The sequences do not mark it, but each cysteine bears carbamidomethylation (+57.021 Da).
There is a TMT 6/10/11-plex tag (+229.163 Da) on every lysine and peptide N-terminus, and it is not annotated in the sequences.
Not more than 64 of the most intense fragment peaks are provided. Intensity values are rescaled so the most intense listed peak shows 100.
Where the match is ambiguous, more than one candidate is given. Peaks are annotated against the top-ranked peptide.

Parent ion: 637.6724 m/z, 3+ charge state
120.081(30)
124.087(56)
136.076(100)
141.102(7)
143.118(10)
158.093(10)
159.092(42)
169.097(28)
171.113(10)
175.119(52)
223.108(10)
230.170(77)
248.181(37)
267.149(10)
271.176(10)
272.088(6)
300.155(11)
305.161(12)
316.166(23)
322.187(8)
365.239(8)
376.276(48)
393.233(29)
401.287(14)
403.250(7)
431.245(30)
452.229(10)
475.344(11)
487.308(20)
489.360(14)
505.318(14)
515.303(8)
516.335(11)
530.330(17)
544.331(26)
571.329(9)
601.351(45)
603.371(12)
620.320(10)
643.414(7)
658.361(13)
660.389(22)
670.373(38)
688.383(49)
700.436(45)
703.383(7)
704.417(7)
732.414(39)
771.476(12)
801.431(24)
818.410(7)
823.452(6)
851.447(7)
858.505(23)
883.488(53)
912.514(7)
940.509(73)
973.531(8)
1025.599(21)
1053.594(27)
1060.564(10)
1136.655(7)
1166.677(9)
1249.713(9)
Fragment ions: 175.12 y1, 401.29 y3, 530.33 y4, 643.41 y5, 700.44 y6, 771.48 y7, 858.51 y8, 973.53 y9, 1060.56 y10, 431.25 b3, 544.33 b4, 601.35 b5, 688.38 b6, 851.45 b7, 158.09 y1-NH3, 271.18 y2-NH3, 670.37 b6-H2O, 403.25 a3, 516.34 a4, 660.39 a6, 823.45 a7, 300.16 internal-GIE, 136.08 imm Y, 230.17 whole tag
Sequence: GGSLGSYSDSAGIEIIR (0.99)
Elemental formula: C79[13C]4H136N21[15N]O29 | Monoisotopic mass: 1909.9948 Da | Mass error: +0.3 ppm | Share of listed intensity explained: 45% | Backbone bonds with an ion: 13 of 16 | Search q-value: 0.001 | Residues the ladder does not order: G1-S3

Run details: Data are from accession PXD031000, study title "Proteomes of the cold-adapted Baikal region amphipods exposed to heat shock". Experimental condition: organism: Eulimnogammarus cyaneus; material: whole body; mixed conditions: heat shock (24.6 °C, 24 h), control 6 °C before and after exposition, pooled reference. Digest: trypsin. Spectra from Q Exactive. Fragments with a clear isotope pattern were recalculated as singly charged ions.